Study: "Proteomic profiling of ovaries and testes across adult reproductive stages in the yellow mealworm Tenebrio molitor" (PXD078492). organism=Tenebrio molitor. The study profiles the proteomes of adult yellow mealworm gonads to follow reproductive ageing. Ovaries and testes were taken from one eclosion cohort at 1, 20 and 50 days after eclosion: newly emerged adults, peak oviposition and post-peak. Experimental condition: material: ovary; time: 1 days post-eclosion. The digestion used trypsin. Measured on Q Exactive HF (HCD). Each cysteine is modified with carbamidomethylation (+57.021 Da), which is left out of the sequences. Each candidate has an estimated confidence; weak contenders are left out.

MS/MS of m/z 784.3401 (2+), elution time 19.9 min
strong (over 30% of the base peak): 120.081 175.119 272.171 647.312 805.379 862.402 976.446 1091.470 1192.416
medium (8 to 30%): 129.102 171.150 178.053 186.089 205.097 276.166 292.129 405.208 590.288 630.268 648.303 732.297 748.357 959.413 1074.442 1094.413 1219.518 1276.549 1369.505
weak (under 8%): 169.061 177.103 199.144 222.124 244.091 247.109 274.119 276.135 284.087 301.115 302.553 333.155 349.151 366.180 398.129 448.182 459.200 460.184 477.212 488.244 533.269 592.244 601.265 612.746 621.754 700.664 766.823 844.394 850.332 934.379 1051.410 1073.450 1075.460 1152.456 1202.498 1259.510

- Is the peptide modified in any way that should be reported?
  No, none to report.

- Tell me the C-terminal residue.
  Arginine (R)

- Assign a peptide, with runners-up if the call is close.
  SGFGQDNGGTGGQETR
Estimated probability: 99%

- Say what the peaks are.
  120.081 (imm F); 175.119 (y1); 177.103 (int GF-CO); 186.089 (int GQ); 205.097 (int GF); 244.091 (int QD); 274.119 (b3-H2O); 276.166 (y2); 292.129 (b3); 301.115 (int GQD); 333.155 (int FGQ); 349.151 (b4); 405.208 (y3); 448.182 (int FGQD); 459.200 (b5-H2O); 460.184 (b5-NH3); 477.212 (b5); 533.269 (y4); 590.288 (y5); 601.265 (y12-H2O 2+); 630.268 (y13-NH3 2+); 647.312 (y6); 748.357 (y7); 805.379 (y8); 844.394 (y9-H2O); 862.402 (y9); 959.413 (y10-NH3); 976.446 (y10); 1073.450 (y11-H2O); 1074.442 (y11-NH3); 1091.470 (y11); 1202.498 (y12-NH3); 1219.518 (y12); 1276.549 (y13)